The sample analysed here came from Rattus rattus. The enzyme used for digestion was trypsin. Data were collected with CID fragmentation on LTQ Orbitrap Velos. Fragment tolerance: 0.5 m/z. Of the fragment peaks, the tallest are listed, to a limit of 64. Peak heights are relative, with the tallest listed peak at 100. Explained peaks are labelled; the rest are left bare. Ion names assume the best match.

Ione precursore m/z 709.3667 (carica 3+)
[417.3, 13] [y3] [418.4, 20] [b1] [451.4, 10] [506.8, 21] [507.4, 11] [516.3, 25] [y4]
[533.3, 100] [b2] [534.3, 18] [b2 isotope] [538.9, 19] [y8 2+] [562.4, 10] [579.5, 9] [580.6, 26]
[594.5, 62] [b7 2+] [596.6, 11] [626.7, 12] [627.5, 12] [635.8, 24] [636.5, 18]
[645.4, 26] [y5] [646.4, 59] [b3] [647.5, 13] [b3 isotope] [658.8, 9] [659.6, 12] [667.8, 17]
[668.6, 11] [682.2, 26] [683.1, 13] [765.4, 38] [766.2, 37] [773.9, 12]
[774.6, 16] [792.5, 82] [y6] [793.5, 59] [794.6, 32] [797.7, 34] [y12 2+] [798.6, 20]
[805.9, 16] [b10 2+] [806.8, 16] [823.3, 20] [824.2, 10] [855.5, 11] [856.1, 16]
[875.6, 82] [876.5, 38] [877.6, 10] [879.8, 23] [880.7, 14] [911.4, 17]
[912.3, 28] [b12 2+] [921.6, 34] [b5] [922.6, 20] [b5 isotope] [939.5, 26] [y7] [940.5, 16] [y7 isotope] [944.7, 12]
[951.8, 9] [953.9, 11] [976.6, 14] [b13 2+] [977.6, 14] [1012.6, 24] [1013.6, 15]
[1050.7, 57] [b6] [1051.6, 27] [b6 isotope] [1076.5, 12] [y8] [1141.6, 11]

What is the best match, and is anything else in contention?
[iTRAQ8plex]-LDLFQEHM[Oxidation]FEVLER (prob. 99%)

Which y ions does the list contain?
y3, y4, y5, y6, y7, y8 and y12.

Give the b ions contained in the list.
b1, b2, b3, b5, b6, b7, b10, b12 and b13.